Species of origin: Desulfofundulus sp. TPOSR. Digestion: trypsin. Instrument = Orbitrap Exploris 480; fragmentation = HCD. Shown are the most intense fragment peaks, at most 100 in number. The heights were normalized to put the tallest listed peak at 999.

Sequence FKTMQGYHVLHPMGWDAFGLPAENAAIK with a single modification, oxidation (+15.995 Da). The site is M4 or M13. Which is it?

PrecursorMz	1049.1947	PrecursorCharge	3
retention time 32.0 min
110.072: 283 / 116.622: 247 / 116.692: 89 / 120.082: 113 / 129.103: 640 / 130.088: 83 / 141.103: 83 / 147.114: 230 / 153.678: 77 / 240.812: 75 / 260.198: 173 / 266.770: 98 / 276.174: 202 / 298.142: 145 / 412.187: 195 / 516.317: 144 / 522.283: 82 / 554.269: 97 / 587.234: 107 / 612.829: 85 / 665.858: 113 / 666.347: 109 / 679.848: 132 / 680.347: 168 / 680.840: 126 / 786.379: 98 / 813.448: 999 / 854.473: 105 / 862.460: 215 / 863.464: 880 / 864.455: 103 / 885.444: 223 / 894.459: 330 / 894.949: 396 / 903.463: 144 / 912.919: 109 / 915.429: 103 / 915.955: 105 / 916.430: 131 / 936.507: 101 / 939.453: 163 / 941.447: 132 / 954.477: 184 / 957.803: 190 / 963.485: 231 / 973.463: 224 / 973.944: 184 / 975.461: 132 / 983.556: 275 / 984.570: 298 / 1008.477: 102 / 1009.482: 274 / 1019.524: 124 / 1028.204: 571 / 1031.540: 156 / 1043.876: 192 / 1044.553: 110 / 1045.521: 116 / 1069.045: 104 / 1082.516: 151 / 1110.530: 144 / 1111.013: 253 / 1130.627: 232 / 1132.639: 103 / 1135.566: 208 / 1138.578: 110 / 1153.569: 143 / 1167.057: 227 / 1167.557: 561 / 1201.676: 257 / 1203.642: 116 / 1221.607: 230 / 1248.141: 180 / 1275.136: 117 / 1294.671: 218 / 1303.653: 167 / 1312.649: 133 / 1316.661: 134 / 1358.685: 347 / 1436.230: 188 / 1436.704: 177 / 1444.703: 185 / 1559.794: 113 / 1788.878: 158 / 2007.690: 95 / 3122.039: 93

M4, not M13, is consistent with y17(2+) at 894.459, b8 at 1009.482 and b11 at 1358.685. FKTM(+15.99)QGYHVLHPMGWDAFGLPAENAAIK, with M4 as the site.

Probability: 99%
Marked peaks:
- immonium H, 110.07
- immonium F, 120.08
- y1-18, 129.10
- y1-17, 130.09
- y1, 147.11
- y2, 260.20
- b2, 276.17
- internal PAE, 298.14
- internal PAEN, 412.19
- y5, 516.32
- internal PMGWD, 587.23
- b11(2+), 679.85
- b11(2+) isotope, 680.35
- y8, 813.45
- y17-18(2+), 885.44
- y17(2+), 894.46
- b15(2+), 915.43
- y18-17(2+), 954.48
- y10, 983.56
- b17(2+), 1008.48
- b8, 1009.48
- y19(2+), 1019.52
- y20(2+), 1069.05
- b19(2+), 1110.53
- y11, 1130.63
- b20(2+), 1167.06
- b20(2+) isotope, 1167.56
- y12, 1201.68
- b10, 1221.61
- b11-64, 1294.67
- y13, 1316.66
- b11, 1358.69
- y15, 1559.79